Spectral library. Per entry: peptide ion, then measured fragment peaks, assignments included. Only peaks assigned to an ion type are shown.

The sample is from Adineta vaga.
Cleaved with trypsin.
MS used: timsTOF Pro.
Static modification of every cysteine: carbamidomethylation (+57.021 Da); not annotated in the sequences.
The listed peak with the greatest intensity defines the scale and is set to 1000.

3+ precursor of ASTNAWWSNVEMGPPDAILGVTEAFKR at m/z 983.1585
287.13  123 <int TNA>;
356.16  83 <b(4)-H2O>;
372.16  69 <int NAW>;
374.17  122 <b(4)>;
417.21  64 <a(5)>;
427.19  219 <b(5)-H2O>;
428.18  362 <b(5)-NH3>;
430.19  72 <int SNVE>;
445.21  797 <b(5)>;
454.26  89 <y(8) 2+>;
510.80  172 <y(9) 2+>;
521.32  172 <y(4)>;
558.24  64 <int NAWW>;
567.34  99 <y(10) 2+>;
603.29  337 <a(6)>;
613.27  311 <b(6)-H2O>;
614.26  371 <b(6)-NH3>;
631.28  784 <b(6)>;
650.36  125 <y(5)>;
751.41  436 <y(6)>;
757.42  641 <y(14) 2+>;
757.93  847 <y(14) 2+ M+1>;
785.93  381 <y(15) 2+>;
786.43  433 <y(15) 2+ M+1>;
789.36  109 <a(7)>;
799.35  174 <b(7)-H2O>;
800.34  271 <b(7)-NH3>;
817.36  365 <b(7)>;
850.48  263 <y(7)>;
851.46  464 <y(16) 2+>;
887.36  104 <b(8)-NH3>;
904.40  109 <b(8)>;
906.97  67 <y(17)-H2O 2+>;
907.50  855 <y(8)>;
915.97  366 <y(17) 2+>;
930.47  136 <y(25) 3+>;
965.52  169 <y(18) 2+>;
966.01  359 <y(18) 2+ M+1>;
977.47  146 <precursor-NH3 3+>;
1020.58  511 <y(9)>;
1022.54  448 <y(19) 2+>;
1057.53  71 <y(20)-NH3 2+>;
1066.05  1000 <y(20) 2+>;
1099.49  67 <b(10)-H2O>;
1100.47  65 <b(10)-NH3>;
1117.51  117 <b(10)>;
1133.66  106 <y(10)>;
1150.58  89 <y(21)-NH3 2+>;
1159.09  944 <y(21) 2+>;
1204.72  86 <y(11)>;
1243.62  74 <y(22)-NH3 2+>;
1246.55  104 <b(11)>;
1252.13  537 <y(22) 2+>;
1287.64  191 <y(23) 2+>;
1434.61  67 <b(13)>
Confidence: 99%